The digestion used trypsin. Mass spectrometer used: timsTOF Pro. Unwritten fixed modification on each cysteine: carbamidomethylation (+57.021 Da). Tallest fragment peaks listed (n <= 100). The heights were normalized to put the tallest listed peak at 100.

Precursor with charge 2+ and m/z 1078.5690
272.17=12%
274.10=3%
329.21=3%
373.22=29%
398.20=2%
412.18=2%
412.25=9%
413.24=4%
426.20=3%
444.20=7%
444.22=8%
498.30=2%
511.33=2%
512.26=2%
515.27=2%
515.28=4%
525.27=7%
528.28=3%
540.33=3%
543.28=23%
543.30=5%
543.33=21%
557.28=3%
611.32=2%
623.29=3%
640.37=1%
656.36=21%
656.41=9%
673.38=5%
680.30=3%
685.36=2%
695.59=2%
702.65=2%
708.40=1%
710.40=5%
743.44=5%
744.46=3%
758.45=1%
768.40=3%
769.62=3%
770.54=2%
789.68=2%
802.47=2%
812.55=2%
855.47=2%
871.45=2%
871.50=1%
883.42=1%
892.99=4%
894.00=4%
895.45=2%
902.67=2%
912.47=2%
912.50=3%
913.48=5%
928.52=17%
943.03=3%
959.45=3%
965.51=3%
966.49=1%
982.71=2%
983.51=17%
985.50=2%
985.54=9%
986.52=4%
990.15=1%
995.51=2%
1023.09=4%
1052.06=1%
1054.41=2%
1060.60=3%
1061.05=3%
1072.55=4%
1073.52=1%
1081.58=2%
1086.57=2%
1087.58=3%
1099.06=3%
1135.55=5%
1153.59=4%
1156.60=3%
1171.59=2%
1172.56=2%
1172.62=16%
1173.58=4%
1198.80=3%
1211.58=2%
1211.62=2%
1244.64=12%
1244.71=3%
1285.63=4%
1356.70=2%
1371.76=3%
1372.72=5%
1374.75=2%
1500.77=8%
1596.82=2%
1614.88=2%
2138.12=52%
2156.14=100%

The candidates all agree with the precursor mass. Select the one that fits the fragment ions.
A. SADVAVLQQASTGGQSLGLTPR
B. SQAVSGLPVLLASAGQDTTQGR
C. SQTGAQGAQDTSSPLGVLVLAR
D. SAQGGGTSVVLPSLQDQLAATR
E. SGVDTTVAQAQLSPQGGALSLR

A
A count of matched b and y ions gives 20 for A, 0 for B, 0 for C, 0 for D and 2 for E.

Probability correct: 99%
Ion assignments: 272.17 y_2; 274.10 b_3; 373.22 y_3; 412.25 AVLQ internal; 426.20 b_5-H2O; 444.20 b_5; 515.28 a_6; 525.27 b_6-H2O; 543.28 b_6; 543.33 y_5; 656.36 b_7; 656.41 y_6; 743.44 y_7; 871.50 y_8; 895.45 b_9-NH3; 912.47 b_9; 928.52 y_9; 965.51 b_10-H2O; 966.49 b_10-NH3; 983.51 b_10; 985.54 y_10; 1086.57 y_11; 1153.59 b_12-H2O; 1156.60 y_12-NH3; 1171.59 b_12; 1211.58 b_13-NH3; 1244.64 y_13; 1285.63 b_14; 1372.72 y_14; 1500.77 y_15; 1596.82 y_16-NH3; 2156.14 precursor